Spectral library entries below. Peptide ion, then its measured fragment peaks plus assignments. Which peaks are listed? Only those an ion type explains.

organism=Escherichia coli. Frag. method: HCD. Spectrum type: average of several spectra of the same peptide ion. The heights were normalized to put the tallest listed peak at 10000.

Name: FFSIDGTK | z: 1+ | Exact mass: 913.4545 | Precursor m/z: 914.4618
(84.081, 734) <Imm-K-17>
(86.097, 1729) <Imm-L/I>
(120.081, 5708) <Imm-F>
(129.102, 2130) <y1-18>
(147.113, 3135) <y1>
(267.149, 2932) <a2>
(274.103, 895) <DGT internal>
(295.144, 5396) <b2>
(305.182, 10000) <y3>
(382.176, 4165) <b3>
(402.195, 894) <y4-18>
(420.208, 7520) <y4>
(533.291, 1127) <y5>
(620.328, 3176) <y6>
Conf.: 0.99

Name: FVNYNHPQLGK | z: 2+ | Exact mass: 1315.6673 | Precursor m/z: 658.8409
(110.071, 1426) <Imm-H>
(120.081, 10000) <Imm-F>
(129.102, 3901) <y1-18>
(130.087, 1483) <y1-17>
(136.076, 5174) <Imm-Y>
(147.113, 2374) <y1>
(204.134, 2807) <y2>
(219.149, 8151) <a2>
(226.118, 501) <PQ internal>
(247.144, 2485) <b2>
(317.219, 2045) <y3>
(361.188, 1413) <b3>
(535.771, 2415) <y9(2+)>
(542.329, 5487) <y5>
(585.311, 1090) <y10(2+)>
(679.390, 1103) <y6>
(775.352, 1040) <b6>
(793.431, 1261) <y7>
(956.498, 1035) <y8>
(1070.538, 3910) <y9>
Conf.: 0.99

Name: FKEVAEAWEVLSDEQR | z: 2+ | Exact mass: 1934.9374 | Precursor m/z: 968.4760
(159.091, 866) <Imm-W>
(175.119, 2943) <y1>
(201.123, 984) <LS internal>
(229.118, 887) <EV internal>
(276.171, 5670) <b2>
(303.177, 3065) <y2>
(387.204, 1711) <b3-18>
(405.213, 6112) <b3>
(432.220, 3821) <y3>
(504.282, 2525) <b4>
(547.245, 1078) <y4>
(575.320, 2147) <b5>
(634.279, 4273) <y5>
(704.362, 2254) <b6>
(747.363, 4933) <y6>
(775.399, 2969) <b7>
(846.431, 4743) <y7>
(894.941, 1247) <y15(2+)>
(959.472, 1252) <precursor-18(2+)>
(961.477, 1850) <b8>
(975.474, 6283) <y8>
(1090.521, 1491) <b9>
(1161.554, 9936) <y9>
(1189.588, 1400) <b10>
(1232.591, 8659) <y10>
(1302.670, 982) <b11>
(1361.634, 6970) <y11>
(1432.671, 10000) <y12>
(1531.738, 4600) <y13>
(1660.783, 5289) <y14>
Conf.: 0.99